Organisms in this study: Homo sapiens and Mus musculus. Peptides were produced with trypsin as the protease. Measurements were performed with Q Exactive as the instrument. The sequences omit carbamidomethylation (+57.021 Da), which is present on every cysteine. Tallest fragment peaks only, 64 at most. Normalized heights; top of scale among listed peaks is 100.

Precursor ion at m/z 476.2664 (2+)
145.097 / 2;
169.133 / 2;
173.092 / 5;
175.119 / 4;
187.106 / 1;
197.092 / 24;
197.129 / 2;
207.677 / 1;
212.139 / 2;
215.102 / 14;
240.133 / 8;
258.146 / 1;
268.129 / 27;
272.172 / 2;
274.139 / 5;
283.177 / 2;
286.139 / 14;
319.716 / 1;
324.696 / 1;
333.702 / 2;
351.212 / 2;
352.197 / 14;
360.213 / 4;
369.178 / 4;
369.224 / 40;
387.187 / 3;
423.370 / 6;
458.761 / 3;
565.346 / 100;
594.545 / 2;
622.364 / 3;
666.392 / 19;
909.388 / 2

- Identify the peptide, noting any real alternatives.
  [Acetyl]-ATATPVPPR
Match confidence: confident, 99%

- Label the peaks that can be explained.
  y5 565.346, y3 369.224, b3-H2O 268.129, b2-H2O 197.092, y6 666.392, y3-NH3 352.197, b3 286.139, b2 215.102, internal TAT 274.139, internal TA 173.092, y1 175.119, b4-H2O 369.178, y7-H2O(2+) 360.213, b4 387.187, y5(2+) 283.177, y2 272.172, internal PV-CO 169.133, internal TA-CO 145.097, internal PV 197.129, y3-H2O 351.212, y6(2+) 333.702, y6-H2O(2+) 324.696, a2 187.106, a3 258.146

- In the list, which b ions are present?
  b2, b3 and b4.

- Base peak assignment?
  m/z 565.346 is labelled y5, which refers to the last 5 residues (PVPPR), charge 1+.

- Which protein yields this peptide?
  Lamin-B1 (LMNB1, P20700, Homo sapiens), residues 2 to 10.

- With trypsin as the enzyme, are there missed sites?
  The peptide contains none.